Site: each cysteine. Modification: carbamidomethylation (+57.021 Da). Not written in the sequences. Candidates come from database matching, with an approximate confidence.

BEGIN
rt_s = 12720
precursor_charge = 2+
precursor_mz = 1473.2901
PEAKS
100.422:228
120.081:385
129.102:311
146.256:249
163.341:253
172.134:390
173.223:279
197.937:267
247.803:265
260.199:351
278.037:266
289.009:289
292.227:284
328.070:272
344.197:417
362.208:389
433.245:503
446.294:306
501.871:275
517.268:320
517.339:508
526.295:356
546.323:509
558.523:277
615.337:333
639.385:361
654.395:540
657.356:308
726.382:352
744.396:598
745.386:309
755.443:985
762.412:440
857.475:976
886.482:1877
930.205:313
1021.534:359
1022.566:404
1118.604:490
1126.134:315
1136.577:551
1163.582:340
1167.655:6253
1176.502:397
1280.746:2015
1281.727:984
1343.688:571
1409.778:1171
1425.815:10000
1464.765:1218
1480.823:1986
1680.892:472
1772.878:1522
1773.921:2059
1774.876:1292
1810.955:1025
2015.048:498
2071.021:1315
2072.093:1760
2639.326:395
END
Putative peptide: LFTLAESLGGFESLAELPAIMTHASVLK
Confidence: 98%
Alternative assignments: none
Formula: C135H217N31O40S | Precursor mass error: +1.2 ppm | Matched intensity: 45% | Organism: Homo sapiens | Precursor neutral mass: 2944.566 Da | Order not fixed by the main ion series: L1-T3, L4-A5, E6-S7, L8-F11, E12-L14, P18-I20, S25-V26, L27-K28
Peaks accounted for:
- 120.081: imm(F)
- 129.102: y1-H2O
- 260.199: y2
- 344.197: b3-H2O
- 362.208: b3
- 433.245: int FTLA
- 446.294: y4
- 517.339: y5
- 546.323: b5
- 654.395: y6
- 657.356: b6-H2O
- 744.396: b7-H2O
- 755.443: y7
- 762.412: b7
- 857.475: b8-H2O
- 886.482: y8
- 1118.604: b11-H2O
- 1136.577: b11
- 1167.655: y11
- 1280.746: y12
- 1343.688: b26++
- 1409.778: y13
- 1464.765: parent-NH3++
- 1480.823: y14

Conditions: The sample originates from Homo sapiens. Recorded for this sample: method: Q Exactive, LC-MS/MS. Enzyme: trypsin. These are HCD spectra.